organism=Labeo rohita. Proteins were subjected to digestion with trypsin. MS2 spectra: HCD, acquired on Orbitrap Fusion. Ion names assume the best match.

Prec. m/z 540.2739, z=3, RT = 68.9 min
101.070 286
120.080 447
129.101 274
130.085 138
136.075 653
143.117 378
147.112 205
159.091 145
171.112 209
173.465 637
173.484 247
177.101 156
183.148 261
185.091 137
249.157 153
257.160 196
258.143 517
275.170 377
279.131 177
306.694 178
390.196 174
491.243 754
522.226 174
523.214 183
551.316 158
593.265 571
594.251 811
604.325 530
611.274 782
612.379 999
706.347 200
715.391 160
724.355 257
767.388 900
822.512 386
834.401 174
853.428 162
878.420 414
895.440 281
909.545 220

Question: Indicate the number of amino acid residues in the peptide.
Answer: The peptide has 14 residues.

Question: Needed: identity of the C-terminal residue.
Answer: K, that is, lysine.

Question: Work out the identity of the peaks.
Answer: {"y1": 147.112, "y2": 275.170, "y3": 390.196, "y4": 491.243, "y5": 604.325, "y6": 767.388, "y7": 895.440, "b6": 611.274, "b7": 724.355, "y1-18": 129.101, "y1-17": 130.085, "y2-18": 257.160, "y2-17": 258.143, "y7-17": 878.420, "b5-18": 522.226, "b5-17": 523.214, "b6-18": 593.265, "b6-17": 594.251, "b7-18": 706.347, "b8-18": 834.401, "a1": 101.070, "imm. Y": 136.075}

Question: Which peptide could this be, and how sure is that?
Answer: QPAENALQYLTDQK [99%]

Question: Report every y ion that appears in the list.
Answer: y1, y2, y3, y4, y5, y6 and y7.

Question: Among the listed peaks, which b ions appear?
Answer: b6 and b7.

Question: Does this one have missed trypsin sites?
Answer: No site was missed.